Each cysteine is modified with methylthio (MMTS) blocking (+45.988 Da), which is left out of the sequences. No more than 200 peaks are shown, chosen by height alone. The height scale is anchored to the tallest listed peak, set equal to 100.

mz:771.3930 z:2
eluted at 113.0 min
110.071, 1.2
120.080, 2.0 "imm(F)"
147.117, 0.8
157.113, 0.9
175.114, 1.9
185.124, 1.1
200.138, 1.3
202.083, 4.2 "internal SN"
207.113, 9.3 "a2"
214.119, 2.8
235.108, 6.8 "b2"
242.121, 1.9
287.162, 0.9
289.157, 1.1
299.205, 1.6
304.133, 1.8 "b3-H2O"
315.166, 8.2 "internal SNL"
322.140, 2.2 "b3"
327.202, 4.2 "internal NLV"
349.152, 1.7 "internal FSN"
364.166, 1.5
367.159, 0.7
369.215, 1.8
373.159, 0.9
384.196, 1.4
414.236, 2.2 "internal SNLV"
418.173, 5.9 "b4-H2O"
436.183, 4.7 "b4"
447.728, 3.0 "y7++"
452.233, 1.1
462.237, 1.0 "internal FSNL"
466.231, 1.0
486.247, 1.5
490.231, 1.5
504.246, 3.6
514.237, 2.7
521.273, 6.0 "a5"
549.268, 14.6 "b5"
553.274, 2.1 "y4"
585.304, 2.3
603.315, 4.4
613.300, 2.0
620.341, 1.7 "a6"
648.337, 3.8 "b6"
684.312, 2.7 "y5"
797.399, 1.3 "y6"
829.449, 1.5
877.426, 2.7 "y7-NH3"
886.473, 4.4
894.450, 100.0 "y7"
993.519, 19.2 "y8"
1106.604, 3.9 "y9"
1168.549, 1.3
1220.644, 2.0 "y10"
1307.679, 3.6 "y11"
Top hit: SFSNLVPIMTYNR 99%
PTMs: none
Elemental formula: C69H108N18O20S
Calculated mass: 1540.7708 Da
Precursor mass error: +0.4 ppm
Intensity explained: 82%
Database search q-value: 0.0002
Protein match: Zinc metalloproteinase (HPBE_LOCUS23422, A0A183GL53)
Taxon: Heligmosomoides polygyrus
Observed mass: 1540.771 Da
Order not shown by the fragments: S1-F2, T10-R13

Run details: In terms of species, the sample is from Heligmosomoides polygyrus bakeri. Sample conditions: material: excretory-secretory products; time: L4 stage (6 days post infection). Protease used: trypsin. Source instrument: LTQ Orbitrap Elite.